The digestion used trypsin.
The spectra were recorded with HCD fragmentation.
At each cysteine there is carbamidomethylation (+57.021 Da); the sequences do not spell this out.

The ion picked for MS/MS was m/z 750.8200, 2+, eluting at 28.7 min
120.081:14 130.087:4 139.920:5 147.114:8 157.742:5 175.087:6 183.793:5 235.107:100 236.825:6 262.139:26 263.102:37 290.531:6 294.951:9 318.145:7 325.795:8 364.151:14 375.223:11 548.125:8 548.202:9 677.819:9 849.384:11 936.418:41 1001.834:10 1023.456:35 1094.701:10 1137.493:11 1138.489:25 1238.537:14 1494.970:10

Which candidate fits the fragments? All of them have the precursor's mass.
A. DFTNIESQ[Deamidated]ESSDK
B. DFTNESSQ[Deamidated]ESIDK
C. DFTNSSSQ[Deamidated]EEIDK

Answer: C (DFTNSSSQ[Deamidated]EEIDK). Matches among the b and y ions: 7 for A, 8 for B and 10 for C.

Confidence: 0.99
Peaks accounted for:
- 147.114: y1
- 262.139: y2
- 375.223: y3
- 849.384: y7
- 936.418: y8
- 1023.456: y9
- 1137.493: y10
- 1238.537: y11
- 263.102: b2
- 364.151: b3
- 130.087: y1-NH3
- 548.202: b5-NH3
- 235.107: a2
- 120.081: immonium F